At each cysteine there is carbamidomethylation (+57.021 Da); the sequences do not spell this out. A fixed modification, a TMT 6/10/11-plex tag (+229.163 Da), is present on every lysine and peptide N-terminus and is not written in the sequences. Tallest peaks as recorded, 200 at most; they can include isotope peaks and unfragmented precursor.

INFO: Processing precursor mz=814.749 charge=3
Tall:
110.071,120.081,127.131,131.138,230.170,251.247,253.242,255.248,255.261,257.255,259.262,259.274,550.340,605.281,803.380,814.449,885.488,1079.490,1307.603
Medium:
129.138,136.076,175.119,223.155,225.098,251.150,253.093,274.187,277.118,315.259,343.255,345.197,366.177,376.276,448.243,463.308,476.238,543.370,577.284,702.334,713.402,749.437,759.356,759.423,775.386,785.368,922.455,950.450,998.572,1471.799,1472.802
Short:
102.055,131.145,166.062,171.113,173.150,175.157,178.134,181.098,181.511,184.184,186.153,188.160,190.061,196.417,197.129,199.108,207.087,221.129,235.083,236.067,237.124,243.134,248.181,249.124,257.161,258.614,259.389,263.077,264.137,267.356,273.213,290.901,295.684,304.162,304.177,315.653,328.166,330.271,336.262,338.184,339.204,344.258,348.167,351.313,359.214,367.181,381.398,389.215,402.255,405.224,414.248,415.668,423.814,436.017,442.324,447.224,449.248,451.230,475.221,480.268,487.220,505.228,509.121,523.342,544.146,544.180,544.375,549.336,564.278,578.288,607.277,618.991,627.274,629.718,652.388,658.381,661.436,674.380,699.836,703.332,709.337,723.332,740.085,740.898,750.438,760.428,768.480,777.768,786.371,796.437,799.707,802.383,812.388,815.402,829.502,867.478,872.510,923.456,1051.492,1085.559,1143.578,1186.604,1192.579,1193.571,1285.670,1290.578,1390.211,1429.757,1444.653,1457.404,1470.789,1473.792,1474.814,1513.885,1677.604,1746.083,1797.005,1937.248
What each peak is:
| m/z | ion |
|---|---|
| 376.28 | y1 +K |
| 463.31 | y2 +S |
| 550.34 | y3 +S |
| 713.40 | y4 +Y |
| 885.49 | y6 +AT |
| 998.57 | y7 +L |
| 345.20 | b1 +D |
| 476.24 | b2 +M |
| 605.28 | b3 +E |
| 702.33 | b4 +P |
| 803.38 | b5 +T |
| 950.45 | b6 +F |
| 1079.49 | b7 +E |
| 1192.58 | b8 +L |
| 1307.60 | b9 +D |
| 1444.65 | b10 +H |
| 223.16 | y2-H2O^2 |
| 796.44 | y5-H2O |
| 867.48 | y6-H2O |
| 785.37 | b5-H2O |
| 448.24 | a2 |
| 577.28 | a3 |
| 775.39 | a5 |
| 922.46 | a6 |
| 1051.49 | a7 |
| 171.11 | int. PT-CO |
| 181.10 | int. PT-H2O |
| 199.11 | int. PT |
| 221.13 | int. TF-CO |
| 225.10 | int. DH-CO |
| 243.13 | int. EL |
| 249.12 | int. TF |
| 251.15 | int. HL |
| 253.09 | int. DH |
| 277.12 | int. FE |
| 366.18 | int. LDH |
| 475.22 | int. EPTF |
| 505.23 | int. FELD |
| 703.33 | int. PTFELD |
| 102.06 | E immonium |
| 110.07 | H immonium |
| 120.08 | F immonium |
| 136.08 | Y immonium |
| 230.17 | cleaved tag |
| 127.13 | tag reporter |
| 129.14 | tag reporter |
| 131.14 | tag reporter |
| 131.15 | tag reporter |
| 367.18 | int. LDH 13C |
| 449.25 | a2 13C |
| 578.29 | a3 13C |
| 786.37 | b5-H2O 13C |
| 923.46 | a6 13C |
ID: DMEPTFELDHLATYSSK - high
Molecular formula: C103[13C]8H170N22[15N]2O35S | Theoretical neutral mass: 2441.2190 Da | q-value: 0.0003 | From protein: Epidermal growth factor receptor kinase substrate 8 (MGAL_10B049922, A0A8B6GM96) | Residues: 51-67 | Taxon: Mytilus galloprovincialis | Neutral mass: 2441.225 Da

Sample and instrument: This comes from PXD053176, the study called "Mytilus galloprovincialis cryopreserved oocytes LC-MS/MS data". Sample origin: Mytilus galloprovincialis. Digestion was done with trypsin. Instrument: LTQ Orbitrap Elite.